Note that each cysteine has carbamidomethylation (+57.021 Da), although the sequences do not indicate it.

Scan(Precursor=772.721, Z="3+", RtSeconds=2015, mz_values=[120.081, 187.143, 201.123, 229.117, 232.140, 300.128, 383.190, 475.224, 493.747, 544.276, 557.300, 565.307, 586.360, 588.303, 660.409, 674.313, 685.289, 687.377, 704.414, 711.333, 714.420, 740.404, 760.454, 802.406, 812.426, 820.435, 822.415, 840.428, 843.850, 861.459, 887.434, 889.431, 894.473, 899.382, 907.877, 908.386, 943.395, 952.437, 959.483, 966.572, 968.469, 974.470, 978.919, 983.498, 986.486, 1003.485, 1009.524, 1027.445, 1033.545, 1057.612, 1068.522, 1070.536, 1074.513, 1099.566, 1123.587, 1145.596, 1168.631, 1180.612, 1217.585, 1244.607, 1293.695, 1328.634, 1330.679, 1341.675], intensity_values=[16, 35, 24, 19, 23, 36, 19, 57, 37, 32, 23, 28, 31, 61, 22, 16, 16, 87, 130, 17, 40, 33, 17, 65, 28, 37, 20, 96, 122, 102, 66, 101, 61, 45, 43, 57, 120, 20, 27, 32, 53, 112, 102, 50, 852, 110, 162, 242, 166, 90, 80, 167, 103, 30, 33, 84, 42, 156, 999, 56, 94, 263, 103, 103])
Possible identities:
1. AATSGRPGAAYVDIPSDVLGADGR 90%
Formula: C98H158N30O35
Calculated monoisotopic mass: 2315.1506 Da
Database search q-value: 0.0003
Protein match: 2-hydroxyacyl-CoA lyase (PPAR00522_LOCUS4800, A0A7S0UUS4)
Protein positions: 715-738
Measured neutral mass: 2315.141 Da
Peaks accounted for: 232.140 = y2 | 475.224 = y5 | 588.303 = y6 | 687.377 = y7 | 802.406 = y8 | 889.431 = y9 | 986.486 = y10 | 493.747 = y10^2 | 1099.566 = y11 | 544.276 = b6 | 840.428 = b10 | 1003.485 = b11 | 1217.585 = b13 | 1330.679 = b14 | 968.469 = y10-18 | 822.415 = b10-18 | 201.123 = DI-28 internal | 229.117 = DI internal

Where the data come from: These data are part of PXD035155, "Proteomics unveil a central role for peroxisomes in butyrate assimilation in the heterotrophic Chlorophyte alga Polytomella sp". The origin of the sample is Polytomella sp. SAG 198.80. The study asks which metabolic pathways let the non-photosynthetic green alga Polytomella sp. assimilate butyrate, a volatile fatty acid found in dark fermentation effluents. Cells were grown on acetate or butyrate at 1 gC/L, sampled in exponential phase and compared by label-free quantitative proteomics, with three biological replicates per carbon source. Sample conditions: strain: SAG 198.80; material: cells; medium: HBP medium with butyrate (1 gC/L); time: exponential growth phase. Cleaved with trypsin. Analysis was carried out on Q Exactive HF.